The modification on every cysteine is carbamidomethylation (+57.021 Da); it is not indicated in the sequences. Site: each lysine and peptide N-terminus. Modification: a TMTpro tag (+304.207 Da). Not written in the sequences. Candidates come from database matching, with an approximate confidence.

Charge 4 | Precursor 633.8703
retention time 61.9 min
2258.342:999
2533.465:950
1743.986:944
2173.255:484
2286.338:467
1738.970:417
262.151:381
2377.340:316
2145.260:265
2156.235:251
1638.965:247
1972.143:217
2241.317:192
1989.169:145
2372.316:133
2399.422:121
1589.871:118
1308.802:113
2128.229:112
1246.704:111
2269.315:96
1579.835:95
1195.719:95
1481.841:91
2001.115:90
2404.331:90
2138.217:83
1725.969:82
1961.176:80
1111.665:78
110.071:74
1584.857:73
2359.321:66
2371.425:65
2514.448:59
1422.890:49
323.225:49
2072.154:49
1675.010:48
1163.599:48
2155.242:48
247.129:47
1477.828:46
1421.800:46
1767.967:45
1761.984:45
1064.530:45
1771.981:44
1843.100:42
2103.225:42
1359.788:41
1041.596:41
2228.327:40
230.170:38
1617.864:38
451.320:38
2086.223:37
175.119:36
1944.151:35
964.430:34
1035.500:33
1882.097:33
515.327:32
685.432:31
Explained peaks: 247.129 = y2; 1421.800 = y13; 1761.984 = y16; 2001.115 = y19; 2072.154 = y20; 1111.665 = b8; 1989.169 = b16; 2086.223 = b17; 2173.255 = b18; 2286.338 = b19; 2399.422 = b20; 1743.986 = y16-H2O; 515.327 = b2-NH3; 1675.010 = b13-NH3; 1843.100 = b15-NH3; 1972.143 = b16-NH3; 2155.242 = b18-H2O; 2156.235 = b18-NH3; 2269.315 = b19-NH3; 1961.176 = a16; 2145.260 = a18; 2258.342 = a19; 2371.425 = a20
Match: RAPAAPSRPTIIRPAEPSLLD
Estimated probability: 0.90
Could also be: none close
Chemical formula: C106[13C]7H191N31[15N]2O32
Theoretical neutral mass: 2531.4508 Da
Error: +0.5 ppm
Share of listed intensity explained: 50%
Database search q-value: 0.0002
Protein: Dynamin-2 (Dnm2, P39052)
Species: Rattus norvegicus
Order not fixed by the main ion series: P3-A5, P6-R8, P9-E16

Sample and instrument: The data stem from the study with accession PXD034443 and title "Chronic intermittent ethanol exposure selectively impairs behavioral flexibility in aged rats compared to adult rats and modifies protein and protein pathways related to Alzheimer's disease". Source species: Rattus norvegicus. Experimental condition: material: hippocampus; time: young adult (8 weeks old at start); tmt mix: ethanol gavage and water gavage rats; fraction: 2. Protease: trypsin. The experiment used Q Exactive HF as its mass spectrometer.